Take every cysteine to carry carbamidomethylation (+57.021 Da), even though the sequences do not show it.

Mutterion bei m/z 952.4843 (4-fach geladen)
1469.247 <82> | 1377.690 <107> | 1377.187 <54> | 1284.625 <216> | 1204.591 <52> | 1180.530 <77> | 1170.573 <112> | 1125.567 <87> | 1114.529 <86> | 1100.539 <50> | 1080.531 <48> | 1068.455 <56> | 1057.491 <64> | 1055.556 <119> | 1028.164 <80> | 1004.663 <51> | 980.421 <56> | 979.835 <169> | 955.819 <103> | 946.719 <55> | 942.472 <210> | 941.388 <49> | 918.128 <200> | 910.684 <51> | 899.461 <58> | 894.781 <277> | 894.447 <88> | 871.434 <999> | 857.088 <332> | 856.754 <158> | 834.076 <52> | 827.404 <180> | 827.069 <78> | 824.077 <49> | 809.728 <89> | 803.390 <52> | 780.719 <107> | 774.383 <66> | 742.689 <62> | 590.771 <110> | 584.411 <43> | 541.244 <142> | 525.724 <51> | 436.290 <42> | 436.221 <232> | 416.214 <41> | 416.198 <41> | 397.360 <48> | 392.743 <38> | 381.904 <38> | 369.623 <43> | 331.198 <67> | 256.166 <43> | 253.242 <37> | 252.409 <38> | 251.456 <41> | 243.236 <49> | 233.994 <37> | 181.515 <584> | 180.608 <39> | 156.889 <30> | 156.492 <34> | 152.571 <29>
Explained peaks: y_3 +PSK (331.198), y_7 (774.383), y_8 +P (871.434), y_8^2 (436.221), y_9 +A (942.472), y_10 +L (1055.556), b_9 (980.421), b_11 +SL (1180.530), b_11^2 (590.771), b_22^3 (742.689), b_26^2 (1284.625), b_26^3 (856.754), b_27^3 +L (894.447), b_28^3 +A (918.128), b_29^3 +L (955.819), b_24-H2O^2 (1204.591), int(AAL) (256.166), int(PPSMQ) (541.244), b_26^3 isotope (857.088), b_27^3 isotope (894.781)
Interpretation: HRNGVDADDSLPSPTAAAHAELISAALALAPPSMQPSK, probability 90%
Mods: none
Theoretical neutral mass: 3805.9057 Da
Error: +0.6 ppm
Cleavages seen: 10 of 37
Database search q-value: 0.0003
Observed mass: 3805.908 Da
Residues whose order the peaks leave open: H1-D9, S10-L11, P12-L22, I23-A26, P32-Q35, P36-K38

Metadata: The biological material was derived from Chlamydomonas reinhardtii. The sample: strain: CC-4422 (dhc1b-3, mt+); genotype: dhc1b-3 temperature-sensitive dynein-2 heavy chain mutant; material: cilia; treatment: 34 °C for 10 hours, in situ DSSO cross-linking; medium: Tris-acetate-phosphate (TAP); extract: DSSO cross-linked peptides, size exclusion chromatography fraction; fraction: SEC B2. Digestion of the proteins employed trypsin. Mass spectrometer: Orbitrap Eclipse.